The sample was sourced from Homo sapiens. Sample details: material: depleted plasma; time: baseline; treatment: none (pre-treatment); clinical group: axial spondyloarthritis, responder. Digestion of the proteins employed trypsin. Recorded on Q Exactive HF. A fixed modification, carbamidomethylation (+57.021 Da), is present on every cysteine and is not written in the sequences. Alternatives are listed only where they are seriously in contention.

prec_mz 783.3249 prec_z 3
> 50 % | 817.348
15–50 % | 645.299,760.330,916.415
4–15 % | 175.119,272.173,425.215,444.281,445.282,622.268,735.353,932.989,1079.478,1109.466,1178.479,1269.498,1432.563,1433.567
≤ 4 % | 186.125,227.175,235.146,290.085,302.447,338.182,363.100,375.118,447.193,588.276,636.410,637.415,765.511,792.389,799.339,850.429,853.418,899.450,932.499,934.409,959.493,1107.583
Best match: GKFCEIGSDDCYVGDGYSYR - 99%
Modifications: only the fixed ones
Monoisotopic mass: 2346.9521 Da
Precursor error: +0.3 ppm
Intensity explained: 76%
Bonds covered: 13 of 19
Source protein: Factor VII-activating protease (HABP2, Q14520)
Protein positions: 184-203
Taxon: Homo sapiens
Measured neutral mass: 2346.953 Da
Ions assigned:
y1+	175.119
y2+	338.182
y3+	425.215
y4+	588.276
y5+	645.299
y6+	760.330
y7+	817.348
y8+	916.415
y9+	1079.478
b2+	186.125
b5+	622.268
b6+	735.353
b10+	1109.466
b11+	1269.498
b12+	1432.563
y7-H2O+	799.339
internal-GSDD	375.118
b12+ iso1	1433.567